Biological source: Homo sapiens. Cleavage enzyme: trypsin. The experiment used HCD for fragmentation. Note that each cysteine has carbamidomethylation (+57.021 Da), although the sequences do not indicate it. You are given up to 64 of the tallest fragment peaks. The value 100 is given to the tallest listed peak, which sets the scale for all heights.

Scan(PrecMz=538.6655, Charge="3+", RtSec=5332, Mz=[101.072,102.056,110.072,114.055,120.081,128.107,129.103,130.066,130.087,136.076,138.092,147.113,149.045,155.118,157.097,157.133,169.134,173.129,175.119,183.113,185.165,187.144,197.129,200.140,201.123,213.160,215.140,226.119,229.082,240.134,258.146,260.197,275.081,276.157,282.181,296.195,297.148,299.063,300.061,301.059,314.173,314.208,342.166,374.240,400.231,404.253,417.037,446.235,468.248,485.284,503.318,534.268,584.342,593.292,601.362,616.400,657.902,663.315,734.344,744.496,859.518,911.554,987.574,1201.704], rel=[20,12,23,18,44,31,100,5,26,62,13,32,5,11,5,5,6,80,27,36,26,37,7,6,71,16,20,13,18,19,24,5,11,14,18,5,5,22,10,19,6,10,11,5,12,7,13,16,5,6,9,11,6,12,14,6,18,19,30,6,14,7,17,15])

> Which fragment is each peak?
101.072: immonium Q
102.056: immonium E
129.103: y1-H2O
130.066: y2-NH3²⁺
130.087: y1-NH3
147.113: y1
173.129: a2
183.113: b2-H2O
201.123: b2
258.146: y2-H2O
276.157: y2
282.181: b3-H2O
296.195: TVL-H2O internal
314.208: TVL internal
404.253: y3
485.284: y8-H2O²⁺
503.318: y4
601.362: y10²⁺
616.400: y5
657.902: y11²⁺
744.496: y6
859.518: y7
987.574: y8
1201.704: y10

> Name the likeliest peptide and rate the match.
VTVLTLQDKIVKEK, probability 99%